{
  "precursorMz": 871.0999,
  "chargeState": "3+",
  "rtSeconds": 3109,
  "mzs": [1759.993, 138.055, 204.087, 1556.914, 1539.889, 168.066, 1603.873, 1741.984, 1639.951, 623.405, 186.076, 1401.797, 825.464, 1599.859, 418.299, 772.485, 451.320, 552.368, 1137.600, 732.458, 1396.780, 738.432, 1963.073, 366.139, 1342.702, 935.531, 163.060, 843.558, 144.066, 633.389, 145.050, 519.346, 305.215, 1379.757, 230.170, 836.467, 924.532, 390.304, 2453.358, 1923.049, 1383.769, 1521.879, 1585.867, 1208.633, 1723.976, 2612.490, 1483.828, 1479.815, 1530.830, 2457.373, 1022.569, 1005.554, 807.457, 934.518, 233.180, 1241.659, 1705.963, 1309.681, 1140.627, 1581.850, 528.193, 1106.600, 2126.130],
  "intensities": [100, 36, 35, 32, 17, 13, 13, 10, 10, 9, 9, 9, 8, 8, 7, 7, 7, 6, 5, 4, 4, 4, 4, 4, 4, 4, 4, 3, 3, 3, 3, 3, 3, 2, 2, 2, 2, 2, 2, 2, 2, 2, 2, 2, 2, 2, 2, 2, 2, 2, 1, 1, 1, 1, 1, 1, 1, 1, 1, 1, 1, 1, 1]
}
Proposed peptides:
1. (tmtpro)-ITN(HexNAc2Hex4)VSDATK(tmtpro) - good, 90%
Chemical formula: C95[13C]14H185N15[15N]4O52
Matched intensity: 68%
Cleavages seen: 8 of 8
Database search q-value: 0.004
Assigned peaks: 1759.993 = Y1 | 138.055 = ox HexNAc fragment | 204.087 = ox HexNAc | 1556.914 = Y0 | 168.066 = ox HexNAc-2H2O | 623.405 = y3 | 186.076 = ox HexNAc-H2O | 825.464 = y5 | 418.299 = b1 | 451.320 = y1 | 552.368 = y2 | 732.458 = b4 | 738.432 = y4 | 1963.073 = Y2 | 366.139 = ox HexHexNAc | 144.066 = ox HexNAc fragment | 633.389 = b3 | 519.346 = b2 | 305.215 = whole tag | 924.532 = y6 | 390.304 = a1 | 1005.554 = b7 | 807.457 = y5-H2O | 934.518 = b6 | 528.193 = ox Hex2HexNAc | 1106.600 = b8

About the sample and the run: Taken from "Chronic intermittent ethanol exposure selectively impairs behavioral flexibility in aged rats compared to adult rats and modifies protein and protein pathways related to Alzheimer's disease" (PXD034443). The sample comes from Rattus norvegicus. Conditions of this sample: material: hippocampus; time: young adult (8 weeks old at start); tmt mix: ethanol gavage and water gavage rats; fraction: 1. Proteins were cut into peptides with trypsin. The experiment used Q Exactive HF as its mass spectrometer.